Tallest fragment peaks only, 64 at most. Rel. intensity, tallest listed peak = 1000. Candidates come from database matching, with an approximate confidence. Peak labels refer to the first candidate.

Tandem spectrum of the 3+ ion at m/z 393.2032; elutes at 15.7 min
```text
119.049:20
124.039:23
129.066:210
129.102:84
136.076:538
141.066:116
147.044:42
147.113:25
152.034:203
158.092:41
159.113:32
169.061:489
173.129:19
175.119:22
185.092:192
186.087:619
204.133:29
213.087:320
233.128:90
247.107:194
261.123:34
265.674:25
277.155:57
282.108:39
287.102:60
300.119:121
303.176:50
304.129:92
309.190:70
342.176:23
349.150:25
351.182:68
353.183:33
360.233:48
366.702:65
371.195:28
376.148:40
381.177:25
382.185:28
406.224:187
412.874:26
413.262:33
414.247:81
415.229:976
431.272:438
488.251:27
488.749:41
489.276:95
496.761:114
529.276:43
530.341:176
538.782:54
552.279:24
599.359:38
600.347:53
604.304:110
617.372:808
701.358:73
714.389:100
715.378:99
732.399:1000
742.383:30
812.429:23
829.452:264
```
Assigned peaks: 129.102 is y1-H2O | 136.076 is Imm-Y | 147.113 is y1 | 158.092 is a2 | 169.061 is b2-NH3 | 185.092 is PD-CO internal | 186.087 is b2 | 204.133 is y2 | 213.087 is PD internal | 233.128 is YP-CO internal | 261.123 is YP internal | 265.674 is y5^2 | 277.155 is y8^3 | 282.108 is PDS-H2O internal | 300.119 is PDS internal | 309.190 is y6^2 | 349.150 is b3 | 360.233 is y3 | 366.702 is y7^2 | 376.148 is YPD internal | 406.224 is y8-H2O^2 | 413.262 is y4-H2O | 414.247 is y4-NH3 | 415.229 is y8^2 | 431.272 is y4 | 488.251 is y9-NH3^2 | 496.761 is y9^2 | 530.341 is y5 | 552.279 is y10-NH3^2 | 599.359 is y6-H2O | 600.347 is y6-NH3 | 617.372 is y6 | 714.389 is y7-H2O | 715.378 is y7-NH3 | 732.399 is y7 | 812.429 is y8-NH3 | 829.452 is y8
Assignment: GQYPDSVARGK
Est. probability: 99%
Not ruled out: none found
Modifications: none; Chemical formula: C50H80N16O17; Calculated mass: 1176.5887 Da; Precursor mass error: -0.8 ppm; Intensity explained: 81%; Backbone bonds with an ion: 9 of 10; Residues whose order the peaks leave open: G1-Q2

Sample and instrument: MS/MS fragmentation: HCD. No biological sample was used; the peptides were synthesised.